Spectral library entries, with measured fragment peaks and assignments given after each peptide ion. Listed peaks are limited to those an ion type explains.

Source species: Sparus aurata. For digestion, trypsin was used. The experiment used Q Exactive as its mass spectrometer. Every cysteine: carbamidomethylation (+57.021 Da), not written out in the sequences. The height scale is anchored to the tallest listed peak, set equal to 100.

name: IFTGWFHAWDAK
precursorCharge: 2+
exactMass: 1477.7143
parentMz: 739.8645
mz_array: [110.072, 120.081, 129.102, 130.086, 147.113, 159.091, 201.123, 218.150, 233.164, 261.160, 519.258, 590.292, 727.350, 960.468, 1218.567]
intensity_array: [22, 82, 28, 25, 32, 11, 100, 58, 59, 23, 14, 11, 13, 12, 13]
label: ["H immonium", "F immonium", "y1-H2O", "y1-NH3", "y1", "W immonium", "y2-NH3", "y2", "a2", "b2", "y4", "y5", "y6", "b8", "y10"]
Estimated probability: 99%